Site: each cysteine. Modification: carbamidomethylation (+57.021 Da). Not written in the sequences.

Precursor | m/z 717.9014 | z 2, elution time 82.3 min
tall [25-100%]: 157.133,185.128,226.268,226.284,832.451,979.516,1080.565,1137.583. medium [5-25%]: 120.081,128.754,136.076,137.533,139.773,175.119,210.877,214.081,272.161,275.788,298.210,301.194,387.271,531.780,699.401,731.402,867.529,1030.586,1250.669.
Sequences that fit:
* ALLGTFTNTEVIR (firm, 99%)
Precursor mass error: +0.3 ppm | Matched intensity: 62% | From protein: PCI domain-containing protein (CHLRE_14g632775v5, A0A2K3CYU3) | Position in protein: 345-357 | Taxon: Chlamydomonas reinhardtii
Explained peaks: 175.119 y1; 387.271 y3; 731.402 y6; 832.451 y7; 979.516 y8; 1080.565 y9; 1137.583 y10; 1250.669 y11; 185.128 b2; 298.210 b3; 531.780 y9-H2O^2+; 157.133 a2; 272.161 int. LGT; 120.081 F immonium

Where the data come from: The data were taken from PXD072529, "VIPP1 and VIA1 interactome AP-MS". The study's record names Synechocystis sp. PCC 6803 and Chlamydomonas reinhardtii. Experimental condition: extract: co-immunoprecipitation eluate, in-gel trypsin digest. The proteins underwent trypsin digestion. Fragmentation by HCD.